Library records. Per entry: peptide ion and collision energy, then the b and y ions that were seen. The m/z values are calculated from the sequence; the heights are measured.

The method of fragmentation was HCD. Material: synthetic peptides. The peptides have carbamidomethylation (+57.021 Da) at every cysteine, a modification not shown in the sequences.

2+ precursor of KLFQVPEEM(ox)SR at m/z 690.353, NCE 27
175.119;40 = y1
242.186;80 = b2
262.151;10 = y2
382.666;20 = y6^2+
409.186;20 = y3
517.313;40 = b4
538.229;30 = y4
569.763;20 = y9^2+
616.382;280 = b5
667.272;20 = y5
764.324;999 = y6
842.477;10 = b7
863.393;250 = y7
971.520;10 = b8
991.451;180 = y8
1138.520;330 = y9
1251.604;100 = y10

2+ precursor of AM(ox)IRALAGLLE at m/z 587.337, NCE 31
148.060;290 = y1
219.080;10 = b2
261.145;519 = y2
372.215;20 = b7^2+
400.726;140 = b8^2+
457.268;80 = b9^2+
488.265;20 = b4
559.302;20 = b5
672.386;50 = b6
743.423;80 = b7
800.445;440 = b8
842.509;30 = y8
913.529;999 = b9
955.594;20 = y9
1026.613;130 = b10

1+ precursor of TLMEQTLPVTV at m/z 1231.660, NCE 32
215.139;999 = b2
219.134;452 = y2
346.180;488 = b3
415.255;928 = y4
475.222;535 = b4
528.339;309 = y5
603.281;321 = b5
704.328;666 = b6

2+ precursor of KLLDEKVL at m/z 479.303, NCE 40
132.102;999 = y1
231.170;856 = y2
242.186;571 = b2
355.270;856 = b3
359.265;571 = y3
470.297;999 = b4
488.308;143 = y4
599.340;999 = b5
603.335;143 = y5
716.419;143 = y6
727.435;999 = b6

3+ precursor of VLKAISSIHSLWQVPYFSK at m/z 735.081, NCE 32
147.113;110 = y1
213.160;190 = b2
234.145;240 = y2
321.168;20 = y5^2+
341.255;40 = b3
381.213;170 = y3
412.292;200 = b4
475.295;110 = b9^2+
518.811;140 = b10^2+
525.376;70 = b5
544.277;70 = y4
575.353;20 = b11^2+
641.329;999 = y5
668.393;20 = b12^2+
696.359;220 = y11^2+
699.440;20 = b7
732.422;130 = b13^2+
740.398;220 = y6
752.901;20 = y12^2+
781.956;80 = b14^2+
796.417;30 = y13^2+
812.524;50 = b8
839.933;140 = y14^2+
868.456;150 = y7
896.475;230 = y15^2+
931.994;400 = y16^2+
996.041;310 = y17^2+
1054.536;270 = y8
1167.620;100 = y9
1254.652;190 = y10
1391.711;80 = y11

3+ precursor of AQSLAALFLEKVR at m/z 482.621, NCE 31
175.119;140 = y1
200.103;669 = b2
274.187;90 = y2
287.135;110 = b3
322.708;70 = y5^2+
396.242;230 = y6^2+
402.282;230 = y3
452.784;270 = y7^2+
488.303;400 = y8^2+
523.821;819 = y9^2+
531.325;440 = y4
580.364;260 = y10^2+
623.880;879 = y11^2+
644.409;639 = y5
687.909;20 = y12^2+
791.477;999 = y6
904.561;490 = y7
975.599;380 = y8
1046.636;390 = y9

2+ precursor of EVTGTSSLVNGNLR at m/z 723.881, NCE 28
175.119;120 = y1
229.118;290 = b2
288.203;70 = y2
330.166;130 = b3
387.187;60 = b4
402.246;40 = y3
459.267;300 = y4
488.235;60 = b5
530.791;40 = y10^2+
559.302;10 = y11^2+
573.310;869 = y5
575.267;30 = b6
609.826;150 = y12^2+
659.360;10 = y13^2+
662.299;20 = b7
672.379;929 = y6
775.383;30 = b8
785.463;460 = y7
872.495;689 = y8
874.452;30 = b9
959.527;999 = y9
1060.575;300 = y10
1117.596;599 = y11
1218.644;669 = y12

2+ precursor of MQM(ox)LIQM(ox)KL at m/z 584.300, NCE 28
132.102;71 = y1
260.106;999 = b2
260.197;262 = y2
407.142;428 = b3
407.232;285 = y3
454.751;71 = y7^2+
518.780;238 = y8^2+
520.226;380 = b4
535.291;476 = y4
633.310;214 = b5
648.375;333 = y5
761.459;404 = y6
908.494;999 = y7
1036.553;119 = y8

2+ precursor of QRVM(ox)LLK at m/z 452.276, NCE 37
147.113;999 = y1
260.197;300 = y2
266.139;749 = b4^2+
285.167;150 = b2
322.681;20 = b5^2+
373.281;30 = y3
384.235;290 = b3
520.316;20 = y4
531.271;859 = b4
644.355;699 = b5
757.439;110 = b6

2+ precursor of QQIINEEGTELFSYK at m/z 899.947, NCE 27
147.113;60 = y1
257.124;500 = b2
310.176;120 = y2
370.208;320 = b3
397.208;320 = y3
483.293;90 = b4
544.277;260 = y4
657.361;160 = y5
658.804;40 = y11^2+
715.346;30 = y12^2+
771.888;30 = y13^2+
786.403;80 = y6
887.451;90 = y7
944.472;450 = y8
1073.515;410 = y9
1142.532;30 = b10
1202.558;370 = y10
1316.600;999 = y11
1429.685;579 = y12
1542.769;430 = y13

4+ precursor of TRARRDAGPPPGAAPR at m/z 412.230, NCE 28
252.812;30 = b6^3+
272.172;45 = y2
284.664;30 = y6^2+
295.499;194 = b8^3+
327.849;999 = b9^3+
333.190;30 = y7^2+
343.209;45 = y3
360.200;939 = b10^3+
381.716;15 = y8^2+
392.551;75 = b11^3+
411.558;149 = b12^3+
414.246;75 = y4
435.237;60 = b13^3+
442.744;75 = b8^2+
458.916;15 = b14^3+
471.267;343 = y5
491.270;45 = b9^2+
539.797;15 = b10^2+
568.320;477 = y6
616.834;45 = b12^2+
652.353;30 = b13^2+
665.373;45 = y7